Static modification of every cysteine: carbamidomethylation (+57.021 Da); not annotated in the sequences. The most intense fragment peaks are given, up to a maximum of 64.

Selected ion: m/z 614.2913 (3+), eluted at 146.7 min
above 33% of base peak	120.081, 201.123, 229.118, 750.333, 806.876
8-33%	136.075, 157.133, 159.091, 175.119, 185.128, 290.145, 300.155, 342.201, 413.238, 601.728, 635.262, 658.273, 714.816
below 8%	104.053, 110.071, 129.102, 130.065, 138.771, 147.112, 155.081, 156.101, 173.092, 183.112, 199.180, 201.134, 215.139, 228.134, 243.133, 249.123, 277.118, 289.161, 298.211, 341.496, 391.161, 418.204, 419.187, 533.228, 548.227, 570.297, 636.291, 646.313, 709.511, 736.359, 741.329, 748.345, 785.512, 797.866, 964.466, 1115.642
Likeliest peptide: DIIAILGMDELSEEDR + a sodium ion in place of a proton (+21.982 Da) (site open) (90%)
Precursor neutral mass: 1839.852 Da
Fragment assignments: {"201.123": "a2", "806.876": "y14^2+", "750.333": "y13^2+", "229.118": "b2", "175.119": "y1", "635.262": "y5", "714.816": "y12^2+", "342.201": "b3", "413.238": "b4", "658.273": "y11^2+", "185.128": "internal-IA", "601.728": "y10^2+", "290.145": "y2", "157.133": "internal-IA-CO", "419.187": "y3", "748.345": "y6", "741.329": "y13-H2O^2+", "548.227": "y4", "243.133": "internal-EL", "215.139": "internal-EL-CO", "298.211": "internal-IIA", "797.866": "y14-H2O^2+", "104.053": "M immonium"}

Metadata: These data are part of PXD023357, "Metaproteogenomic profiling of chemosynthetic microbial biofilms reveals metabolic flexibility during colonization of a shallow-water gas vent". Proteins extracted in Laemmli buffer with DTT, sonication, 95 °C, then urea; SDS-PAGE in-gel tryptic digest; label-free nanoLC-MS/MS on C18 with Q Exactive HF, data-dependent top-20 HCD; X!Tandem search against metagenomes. Conditions of this sample: organism: microbial mat metagenome (Epsilon- and Gammaproteobacteria); material: filamentous microbial biofilm; setting: shallow-water marine gas vent, about 3 m depth; extract: total protein, Laemmli buffer and urea, in-gel trypsin digest; method: label-free nanoLC-MS/MS, C18, Q Exactive HF, data-dependent acquisition. Digestion: trypsin.